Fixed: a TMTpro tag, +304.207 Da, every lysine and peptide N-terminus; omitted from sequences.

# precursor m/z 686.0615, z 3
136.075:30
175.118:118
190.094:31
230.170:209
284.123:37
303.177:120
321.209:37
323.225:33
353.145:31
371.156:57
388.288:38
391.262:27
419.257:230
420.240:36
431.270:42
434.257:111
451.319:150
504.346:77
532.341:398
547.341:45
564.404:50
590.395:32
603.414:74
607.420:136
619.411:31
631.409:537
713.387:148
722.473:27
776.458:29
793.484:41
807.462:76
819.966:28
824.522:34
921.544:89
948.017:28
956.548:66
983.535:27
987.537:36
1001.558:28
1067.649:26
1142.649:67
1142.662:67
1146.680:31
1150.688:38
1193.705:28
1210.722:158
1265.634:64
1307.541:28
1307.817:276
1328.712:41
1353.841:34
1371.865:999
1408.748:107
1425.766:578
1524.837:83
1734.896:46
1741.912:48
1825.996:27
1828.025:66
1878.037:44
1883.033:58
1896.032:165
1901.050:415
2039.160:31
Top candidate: NLVPGESVYGEKR (0.99)
Molecular formula: C79[13C]14H152N20[15N]4O27
Monoisotopic mass: 2055.1610 Da
Mass error: +0.8 ppm
Share of listed intensity explained: 43%
Cleavages seen: 10 of 12
Order taken from the database: G5-E6, G10-E11
Fragment assignments: 1425.766 y10; 631.409 b3; 532.341 b2; 419.257 b1; 713.387 y10²⁺; 607.420 y2; 175.118 y1; 1408.748 y10-NH3; 1524.837 y11; 504.346 a2; 603.414 a3; 1142.649 y7; 956.548 y5; 371.156 internal PGES; 793.484 y4; 1328.712 y9; 284.123 internal PGE; 590.395 y2-NH3; 136.075 immonium Y; 776.458 y4-NH3; 1001.558 b7; 391.262 a1

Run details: Sample organism: Mus musculus. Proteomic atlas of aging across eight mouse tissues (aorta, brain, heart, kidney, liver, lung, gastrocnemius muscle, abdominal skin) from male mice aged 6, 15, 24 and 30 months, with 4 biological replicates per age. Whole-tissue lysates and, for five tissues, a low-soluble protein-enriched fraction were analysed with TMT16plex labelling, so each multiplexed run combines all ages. Sample details: strain: C57BL/6J; genotype: wild type; mixed in run: ages 6, 15, 24 and 30 months. enzyme=trypsin. These spectra were measured on Orbitrap Fusion Lumos.